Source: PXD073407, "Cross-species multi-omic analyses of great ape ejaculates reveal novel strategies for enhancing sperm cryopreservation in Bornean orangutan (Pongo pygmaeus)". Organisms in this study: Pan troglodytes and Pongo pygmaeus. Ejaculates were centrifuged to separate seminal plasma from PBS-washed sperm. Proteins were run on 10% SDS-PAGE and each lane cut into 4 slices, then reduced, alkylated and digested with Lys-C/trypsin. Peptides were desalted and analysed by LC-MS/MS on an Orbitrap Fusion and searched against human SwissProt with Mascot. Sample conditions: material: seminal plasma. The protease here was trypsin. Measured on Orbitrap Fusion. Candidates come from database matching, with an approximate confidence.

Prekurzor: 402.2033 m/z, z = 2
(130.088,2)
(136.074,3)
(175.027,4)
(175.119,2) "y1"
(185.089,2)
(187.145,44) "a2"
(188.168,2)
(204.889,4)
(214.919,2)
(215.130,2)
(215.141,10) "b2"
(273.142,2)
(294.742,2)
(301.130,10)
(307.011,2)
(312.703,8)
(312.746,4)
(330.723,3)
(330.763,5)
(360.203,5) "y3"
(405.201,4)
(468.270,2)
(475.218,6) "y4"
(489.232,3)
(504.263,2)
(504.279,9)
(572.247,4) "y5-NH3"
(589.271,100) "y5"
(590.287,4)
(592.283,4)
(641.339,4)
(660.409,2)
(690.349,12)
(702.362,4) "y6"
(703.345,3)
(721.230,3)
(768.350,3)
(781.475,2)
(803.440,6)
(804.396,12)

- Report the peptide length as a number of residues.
  It has 7 residues.

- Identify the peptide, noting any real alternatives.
  TLNDNAR, near certain

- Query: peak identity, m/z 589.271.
  The m/z 589.271 peak is y5, meaning the last 5 residues (NDNAR), charge 1+.